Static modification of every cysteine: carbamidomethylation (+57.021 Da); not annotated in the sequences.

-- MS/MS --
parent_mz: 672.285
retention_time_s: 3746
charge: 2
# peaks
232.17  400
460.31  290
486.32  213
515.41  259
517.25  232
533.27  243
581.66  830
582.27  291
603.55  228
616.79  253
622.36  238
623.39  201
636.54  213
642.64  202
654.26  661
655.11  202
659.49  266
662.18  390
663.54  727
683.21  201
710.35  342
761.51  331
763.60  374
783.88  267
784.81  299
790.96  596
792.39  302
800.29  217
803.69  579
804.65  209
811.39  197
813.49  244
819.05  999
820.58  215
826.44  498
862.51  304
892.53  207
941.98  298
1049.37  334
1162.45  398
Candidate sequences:
#1 MAMAQETGDNLY, probability 99%
Modified residues: none; Monoisotopic mass: 1342.5533 Da; Explained intensity: 17%; Bond coverage: 4 of 11; Measured neutral mass: 1342.555 Da; Order taken from the database: M1-Q5, T7-N10
Peak identities:
b(5)	533.27
b(6)	662.18
p-H2O^2	663.54
y(7)	811.39
b(10)	1049.37
b(11)	1162.45

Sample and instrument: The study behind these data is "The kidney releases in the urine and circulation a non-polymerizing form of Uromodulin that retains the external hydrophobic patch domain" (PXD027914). Source organism: Homo sapiens. Sample conditions: method: Orbitrap Fusion Lumos, chymotrypsin digest, CID. The peptides come from proteins digested with chymotrypsin. Fragmentation mode: CID. Low-resolution MS/MS; allow 0.5 m/z on fragment masses.